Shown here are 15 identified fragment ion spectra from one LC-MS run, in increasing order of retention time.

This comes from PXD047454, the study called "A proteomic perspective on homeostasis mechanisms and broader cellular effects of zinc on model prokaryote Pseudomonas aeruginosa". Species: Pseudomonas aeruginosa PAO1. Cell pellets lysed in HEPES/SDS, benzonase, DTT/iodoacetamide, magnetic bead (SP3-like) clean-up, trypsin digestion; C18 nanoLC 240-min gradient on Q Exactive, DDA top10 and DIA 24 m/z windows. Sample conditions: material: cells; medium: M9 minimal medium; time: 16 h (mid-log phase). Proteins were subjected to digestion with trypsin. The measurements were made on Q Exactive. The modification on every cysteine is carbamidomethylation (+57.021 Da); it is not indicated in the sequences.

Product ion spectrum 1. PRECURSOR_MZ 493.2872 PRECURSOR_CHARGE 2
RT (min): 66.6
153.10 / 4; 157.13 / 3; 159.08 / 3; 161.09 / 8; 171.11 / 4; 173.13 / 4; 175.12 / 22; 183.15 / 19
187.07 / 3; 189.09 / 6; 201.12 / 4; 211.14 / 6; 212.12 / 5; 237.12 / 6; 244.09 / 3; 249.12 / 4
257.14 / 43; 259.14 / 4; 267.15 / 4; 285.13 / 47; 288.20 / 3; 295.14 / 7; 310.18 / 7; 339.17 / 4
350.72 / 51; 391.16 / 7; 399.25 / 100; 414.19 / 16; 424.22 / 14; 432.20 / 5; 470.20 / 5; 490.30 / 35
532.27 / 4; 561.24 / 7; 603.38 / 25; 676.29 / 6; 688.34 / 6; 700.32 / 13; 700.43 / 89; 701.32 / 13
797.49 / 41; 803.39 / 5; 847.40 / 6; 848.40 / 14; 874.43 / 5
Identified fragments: a2 = 161.09; y1 = 175.12; internal PI-CO = 183.15; b2 = 189.09; internal PI = 211.14; y2-NH3 = 259.14; y6²⁺ = 350.72; y7²⁺ = 399.25; y4 = 490.30; y5 = 603.38; y6 = 700.43; y7 = 797.49
ID: STPPITITR (prob. 99%)
Molecular formula: C43H76N12O14 | Calculated monoisotopic mass: 984.5604 Da | Precursor mass error: -0.6 ppm
Probably co-isolated: HFFENYK, 2+, precursor 492.73. Ions: b2 = 285.13; y2 = 310.18; y3 = 424.22; b3 = 432.20; b4 = 561.24; y6 = 847.40

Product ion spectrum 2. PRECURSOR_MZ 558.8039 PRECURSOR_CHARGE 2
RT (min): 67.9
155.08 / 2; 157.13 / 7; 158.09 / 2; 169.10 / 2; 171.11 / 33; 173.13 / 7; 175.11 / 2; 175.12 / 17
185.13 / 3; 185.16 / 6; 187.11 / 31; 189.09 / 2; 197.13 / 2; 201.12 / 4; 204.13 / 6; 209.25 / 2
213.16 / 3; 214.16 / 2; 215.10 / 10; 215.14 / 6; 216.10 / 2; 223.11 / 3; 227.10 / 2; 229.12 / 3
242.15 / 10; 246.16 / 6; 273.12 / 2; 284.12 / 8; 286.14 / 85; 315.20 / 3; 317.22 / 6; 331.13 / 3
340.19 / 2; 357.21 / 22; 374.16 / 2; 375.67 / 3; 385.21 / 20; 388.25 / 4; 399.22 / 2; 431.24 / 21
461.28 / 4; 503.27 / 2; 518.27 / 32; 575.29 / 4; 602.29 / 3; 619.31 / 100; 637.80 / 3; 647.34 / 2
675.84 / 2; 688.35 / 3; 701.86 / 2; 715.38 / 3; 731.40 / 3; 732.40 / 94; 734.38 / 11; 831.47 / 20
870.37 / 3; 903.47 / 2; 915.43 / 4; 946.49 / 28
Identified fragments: y1-NH3 = 158.09; b2 = 171.11; y1 = 175.12; internal VI-CO = 185.16; internal DV-CO = 187.11; internal TS = 189.09; internal IT-H2O = 197.13; internal ID-CO = 201.12; internal VI = 213.16; internal DV = 215.10; internal IT = 215.14; internal ID = 229.12; y2 = 246.16; internal SGQ = 273.12; b3 = 286.14; a4 = 357.21; internal TSGQ = 374.16; b4 = 385.21; y4 = 431.24; y5 = 518.27; y6-NH3 = 602.29; y6 = 619.31; y7-NH3 = 715.38; y7 = 732.40; y8 = 831.47; y9 = 946.49
ID: GIDVITSGQAR (prob. 99%)
Molecular formula: C46H81N15O17 | Calculated monoisotopic mass: 1115.5935 Da | Precursor mass error: -0.2 ppm

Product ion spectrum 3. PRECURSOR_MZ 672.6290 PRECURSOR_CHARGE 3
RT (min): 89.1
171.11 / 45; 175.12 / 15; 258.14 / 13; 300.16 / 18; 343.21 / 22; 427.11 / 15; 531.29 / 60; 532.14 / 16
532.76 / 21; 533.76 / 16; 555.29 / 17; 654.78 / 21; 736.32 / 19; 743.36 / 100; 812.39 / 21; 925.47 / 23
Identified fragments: b2 = 171.11; y1 = 175.12; b3 = 300.16; y5 = 531.29; y10²⁺ = 532.76
ID: IGEMDSGFDPSHPDTPASR (prob. 90%)
Molecular formula: C84H126N24O32S | Calculated monoisotopic mass: 2014.8691 Da | Precursor mass error: -1.9 ppm

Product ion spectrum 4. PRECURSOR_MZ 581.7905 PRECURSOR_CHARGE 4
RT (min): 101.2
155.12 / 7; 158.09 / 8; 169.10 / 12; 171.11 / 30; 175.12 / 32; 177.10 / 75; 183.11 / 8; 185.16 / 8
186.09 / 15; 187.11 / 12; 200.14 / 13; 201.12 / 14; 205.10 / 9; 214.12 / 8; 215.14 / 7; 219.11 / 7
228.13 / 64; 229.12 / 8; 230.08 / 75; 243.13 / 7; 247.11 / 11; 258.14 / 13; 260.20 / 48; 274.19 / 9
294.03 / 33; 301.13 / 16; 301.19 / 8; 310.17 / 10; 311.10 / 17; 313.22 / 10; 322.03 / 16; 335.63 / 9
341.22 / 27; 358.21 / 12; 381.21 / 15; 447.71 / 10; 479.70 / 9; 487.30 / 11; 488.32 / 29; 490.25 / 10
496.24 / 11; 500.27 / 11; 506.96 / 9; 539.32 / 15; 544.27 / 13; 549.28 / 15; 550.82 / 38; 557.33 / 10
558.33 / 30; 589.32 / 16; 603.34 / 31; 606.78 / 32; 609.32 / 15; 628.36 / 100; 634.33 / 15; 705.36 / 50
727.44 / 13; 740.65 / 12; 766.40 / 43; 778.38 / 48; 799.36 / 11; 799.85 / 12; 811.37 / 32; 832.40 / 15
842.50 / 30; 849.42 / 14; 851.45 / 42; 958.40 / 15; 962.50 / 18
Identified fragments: y2 = 260.20; y4 = 490.25; b5-H2O = 539.32; b5 = 557.33; y5 = 589.32; y11²⁺ = 606.78; b6 = 628.36; b7 = 727.44; y15²⁺ = 799.36; y8 = 832.40
ID: KVLESAVANAEHNEGADVDDLK (prob. 90%)
Molecular formula: C97H158N28O38 | Calculated monoisotopic mass: 2323.1292 Da | Precursor mass error: +1.6 ppm

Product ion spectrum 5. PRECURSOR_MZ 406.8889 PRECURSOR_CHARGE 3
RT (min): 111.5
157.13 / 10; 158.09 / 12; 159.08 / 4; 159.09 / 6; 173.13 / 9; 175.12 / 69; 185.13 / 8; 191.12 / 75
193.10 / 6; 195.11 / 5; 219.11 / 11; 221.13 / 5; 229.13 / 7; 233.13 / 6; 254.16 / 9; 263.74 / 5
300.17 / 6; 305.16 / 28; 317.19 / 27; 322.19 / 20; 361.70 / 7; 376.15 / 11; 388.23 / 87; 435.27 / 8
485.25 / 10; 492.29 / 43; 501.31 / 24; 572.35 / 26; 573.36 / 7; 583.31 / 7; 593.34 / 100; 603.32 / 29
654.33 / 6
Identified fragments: y1-NH3 = 158.09; y1 = 175.12; y2-NH3 = 229.13; a2 = 233.13; y3-NH3 = 300.17; y3 = 317.19; b3 = 376.15; y4 = 388.23; y5 = 501.31; y6 = 572.35; b6-CH4SO = 583.31
ID: M(ox)LDSALALAAAR (prob. 99%)
Molecular formula: C51H91N15O17S | Calculated monoisotopic mass: 1217.6438 Da | Precursor mass error: +0.9 ppm

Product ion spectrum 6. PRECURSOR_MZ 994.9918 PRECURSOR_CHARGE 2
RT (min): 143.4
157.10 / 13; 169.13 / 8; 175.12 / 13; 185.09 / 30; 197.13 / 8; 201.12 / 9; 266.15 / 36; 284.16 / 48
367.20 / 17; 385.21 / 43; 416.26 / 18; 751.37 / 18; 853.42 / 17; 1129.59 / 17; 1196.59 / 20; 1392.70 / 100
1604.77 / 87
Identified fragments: a2 = 157.10; internal PV-CO = 169.13; y1 = 175.12; b2 = 185.09; internal PV = 197.13; internal VT = 201.12; b3-H2O = 266.15; b3 = 284.16; b4-H2O = 367.20; b4 = 385.21; y4 = 416.26; y7 = 751.37; y16²⁺ = 853.42; y11 = 1196.59; y13 = 1392.70; y15 = 1604.77
ID: SPVTPDPVACLTYGDGLAR (prob. 90%)
Molecular formula: C86H137N23O29S | Calculated monoisotopic mass: 1987.9673 Da | Precursor mass error: +0.9 ppm

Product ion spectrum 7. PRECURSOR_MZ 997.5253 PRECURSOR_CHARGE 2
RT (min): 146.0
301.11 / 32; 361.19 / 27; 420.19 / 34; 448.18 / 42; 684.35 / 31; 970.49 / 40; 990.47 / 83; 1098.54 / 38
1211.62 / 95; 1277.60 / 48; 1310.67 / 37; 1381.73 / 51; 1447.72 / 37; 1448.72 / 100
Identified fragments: b7 = 684.35; y10 = 970.49; y11 = 1098.54; y12 = 1211.62; y14 = 1381.73
ID: VGLEDVAVLQYTGGTTGVSK (prob. 90%)
Molecular formula: C87H144N22O31 | Calculated monoisotopic mass: 1993.0368 Da | Precursor mass error: -0.4 ppm

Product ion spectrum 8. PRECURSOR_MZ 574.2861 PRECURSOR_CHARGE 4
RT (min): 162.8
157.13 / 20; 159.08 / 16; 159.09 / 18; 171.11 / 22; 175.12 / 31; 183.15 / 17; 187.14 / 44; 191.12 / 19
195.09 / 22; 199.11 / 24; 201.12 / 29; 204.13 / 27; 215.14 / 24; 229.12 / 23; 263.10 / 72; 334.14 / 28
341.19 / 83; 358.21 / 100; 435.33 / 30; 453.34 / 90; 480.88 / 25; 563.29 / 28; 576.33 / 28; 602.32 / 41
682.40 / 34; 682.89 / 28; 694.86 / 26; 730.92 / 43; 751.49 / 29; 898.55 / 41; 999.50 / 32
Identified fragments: a2 = 201.12; y2 = 204.13; b2 = 229.12; y3 = 341.19; internal PTIGGH = 563.29; y13²⁺ = 682.40; y14²⁺ = 730.92; y7 = 751.49; y8 = 898.55
ID: IDCNSDEPTIGGHFLALLHGK (prob. 90%)
Molecular formula: C100H156N28O32S | Calculated monoisotopic mass: 2293.1161 Da | Precursor mass error: -0.4 ppm

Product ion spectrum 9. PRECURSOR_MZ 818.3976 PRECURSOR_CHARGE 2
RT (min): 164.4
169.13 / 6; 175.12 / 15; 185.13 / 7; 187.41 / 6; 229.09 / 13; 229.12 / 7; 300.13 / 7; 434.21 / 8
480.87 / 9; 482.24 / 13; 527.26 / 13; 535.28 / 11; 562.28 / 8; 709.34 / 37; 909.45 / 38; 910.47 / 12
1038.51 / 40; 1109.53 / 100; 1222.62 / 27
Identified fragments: y1 = 175.12; internal IA = 185.13; internal NN = 229.09; b3 = 300.13; b5 = 527.26; y4 = 562.28; y5 = 709.34; y7 = 909.45; y8 = 1038.51; y9 = 1109.53; y10 = 1222.62
ID: ANNNIAESIFQQMR (prob. 99%)
Molecular formula: C68H110N22O23S | Calculated monoisotopic mass: 1634.7835 Da | Precursor mass error: -1.7 ppm

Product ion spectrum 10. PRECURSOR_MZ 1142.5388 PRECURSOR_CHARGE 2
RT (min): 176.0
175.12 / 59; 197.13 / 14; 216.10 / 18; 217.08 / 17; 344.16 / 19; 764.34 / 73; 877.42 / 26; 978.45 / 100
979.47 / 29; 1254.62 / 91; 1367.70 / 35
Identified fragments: y1 = 175.12; internal SQ = 216.10; internal SE = 217.08; y3-NH3 = 344.16; y7 = 764.34; y8 = 877.42; y11 = 1254.62; y12 = 1367.70
ID: ELSQQDSEILYTLGSQMADR (prob. 90%)
Molecular formula: C95H154N26O37S | Calculated monoisotopic mass: 2283.0689 Da | Precursor mass error: -2.6 ppm

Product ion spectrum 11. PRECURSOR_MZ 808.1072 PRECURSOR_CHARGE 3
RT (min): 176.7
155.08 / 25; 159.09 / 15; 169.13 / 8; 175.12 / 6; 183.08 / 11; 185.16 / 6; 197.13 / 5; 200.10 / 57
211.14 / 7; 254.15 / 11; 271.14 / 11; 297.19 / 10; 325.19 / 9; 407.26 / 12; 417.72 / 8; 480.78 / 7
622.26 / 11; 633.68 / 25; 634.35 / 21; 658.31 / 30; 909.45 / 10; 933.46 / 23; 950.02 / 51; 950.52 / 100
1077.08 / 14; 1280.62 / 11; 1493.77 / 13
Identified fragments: y1 = 175.12; b2-NH3 = 183.08; b2 = 200.10; internal PGV = 254.15; b3 = 271.14; internal APGV = 325.19; internal VPPL = 407.26; y5 = 658.31; y17²⁺ = 950.02; y17²⁺ iso1 = 950.52; y11 = 1280.62
ID: AQAPGVPPLVLVGSLDHLPEEQR (prob. 90%)
Molecular formula: C108H176N30O33 | Calculated monoisotopic mass: 2421.3016 Da | Precursor mass error: -0.8 ppm

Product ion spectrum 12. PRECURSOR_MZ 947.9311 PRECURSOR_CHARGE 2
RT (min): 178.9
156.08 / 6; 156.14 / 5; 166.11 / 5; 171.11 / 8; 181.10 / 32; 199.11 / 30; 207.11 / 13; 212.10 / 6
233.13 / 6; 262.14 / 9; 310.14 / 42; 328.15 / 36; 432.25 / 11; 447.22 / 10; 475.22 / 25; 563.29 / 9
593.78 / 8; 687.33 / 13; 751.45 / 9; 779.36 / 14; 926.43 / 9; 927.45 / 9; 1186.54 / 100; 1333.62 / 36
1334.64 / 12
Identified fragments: internal GL = 171.11; internal PT-H2O = 181.10; internal PT = 199.11; a2 = 207.11; y2 = 262.14; internal PTE-H2O = 310.14; internal PTE = 328.15; y4 = 432.25; internal PTEF = 475.22; y5 = 563.29; y10²⁺ = 593.78; y7 = 779.36; y8 = 926.43; y10 = 1186.54; y11 = 1333.62
ID: AYPTEFPYFTDMGLDK (prob. 90%)
Molecular formula: C89H123N17O27S | Calculated monoisotopic mass: 1893.8495 Da | Precursor mass error: -1.0 ppm

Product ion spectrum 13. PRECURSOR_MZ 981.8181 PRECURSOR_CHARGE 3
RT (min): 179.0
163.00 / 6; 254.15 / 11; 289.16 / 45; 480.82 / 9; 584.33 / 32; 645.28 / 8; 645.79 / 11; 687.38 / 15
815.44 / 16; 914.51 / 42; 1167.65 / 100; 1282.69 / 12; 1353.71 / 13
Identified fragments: internal PGV = 254.15; y2 = 289.16; y11²⁺ = 584.33; y6 = 687.38; y7 = 815.44; y8 = 914.51; y11 = 1167.65; y12 = 1282.69; y13 = 1353.71
ID: IACNELDSLGDTSTLADPGVVQGLIDNR (prob. 90%)
Molecular formula: C122H203N35O47S | Calculated monoisotopic mass: 2942.4291 Da | Precursor mass error: +1.1 ppm

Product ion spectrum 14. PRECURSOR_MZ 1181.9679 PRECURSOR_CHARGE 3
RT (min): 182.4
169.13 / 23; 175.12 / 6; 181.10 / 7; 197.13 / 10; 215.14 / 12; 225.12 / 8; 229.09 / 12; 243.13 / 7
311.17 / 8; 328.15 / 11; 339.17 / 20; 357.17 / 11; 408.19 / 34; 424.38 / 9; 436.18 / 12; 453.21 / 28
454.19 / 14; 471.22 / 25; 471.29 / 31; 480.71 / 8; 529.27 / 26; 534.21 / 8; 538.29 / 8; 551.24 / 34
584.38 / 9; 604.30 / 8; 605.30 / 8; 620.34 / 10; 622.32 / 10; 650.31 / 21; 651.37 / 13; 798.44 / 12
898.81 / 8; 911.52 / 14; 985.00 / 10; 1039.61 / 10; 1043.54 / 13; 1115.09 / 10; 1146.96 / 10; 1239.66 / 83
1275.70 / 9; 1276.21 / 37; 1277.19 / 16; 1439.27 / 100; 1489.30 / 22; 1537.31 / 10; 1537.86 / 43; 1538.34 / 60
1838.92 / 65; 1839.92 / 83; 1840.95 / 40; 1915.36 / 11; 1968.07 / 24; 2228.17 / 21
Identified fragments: internal PV-CO = 169.13; y1 = 175.12; internal PV = 197.13; a2 = 215.14; b2-H2O = 225.12; internal NN = 229.09; b2 = 243.13; internal NPV = 311.17; internal PTE = 328.15; b3-H2O = 339.17; b3 = 357.17; b4-H2O = 453.21; b4-NH3 = 454.19; b4 = 471.22; internal PLLF = 471.29; y4 = 529.27; b5-NH3 = 551.24; y12²⁺ = 620.34; b6-NH3 = 650.31; y10 = 1043.54; y12 = 1239.66; y24²⁺ = 1275.70; y27²⁺ = 1439.27; y29²⁺ = 1537.31; y18 = 1838.92; y18 iso1 = 1839.92
ID: ELNNPVPTEPLLFIKPGSCVVPVSGGLSLPQER (prob. 90%)
Molecular formula: C159H259N41O48S | Calculated monoisotopic mass: 3542.8807 Da | Precursor mass error: +0.3 ppm

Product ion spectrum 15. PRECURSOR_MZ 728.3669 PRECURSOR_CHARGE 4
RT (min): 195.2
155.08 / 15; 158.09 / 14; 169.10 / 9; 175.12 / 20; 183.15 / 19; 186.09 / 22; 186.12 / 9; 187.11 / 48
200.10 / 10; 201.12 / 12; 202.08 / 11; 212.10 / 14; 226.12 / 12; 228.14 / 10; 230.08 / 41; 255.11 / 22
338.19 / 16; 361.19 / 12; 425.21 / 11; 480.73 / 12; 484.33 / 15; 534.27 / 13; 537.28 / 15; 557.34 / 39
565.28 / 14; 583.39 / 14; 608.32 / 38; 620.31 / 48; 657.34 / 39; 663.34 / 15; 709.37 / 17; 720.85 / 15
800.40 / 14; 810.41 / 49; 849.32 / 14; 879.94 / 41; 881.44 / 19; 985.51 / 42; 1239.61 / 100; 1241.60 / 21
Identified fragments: internal PG = 155.08; a2 = 158.09; internal VS-H2O = 169.10; y1 = 175.12; b2 = 186.09; internal VS = 187.11; internal AQ = 200.10; internal SL = 201.12; internal SN = 202.08; internal PGG = 212.10; internal NL = 228.14; b3-H2O = 255.11; y2 = 338.19; b5-H2O = 425.21; y10-H2O²⁺ = 534.27; y4 = 537.28; y5 = 608.32; y12²⁺ = 620.31; y6 = 709.37; y7 = 810.41; y8 = 881.44; y12 = 1239.61; b13-NH3 = 1241.60
ID: NASLGEMISNLAGAGVSVPGGFATTAQAYR (prob. 90%)
Molecular formula: C125H200N36O42S | Calculated monoisotopic mass: 2909.4342 Da | Precursor mass error: +1.5 ppm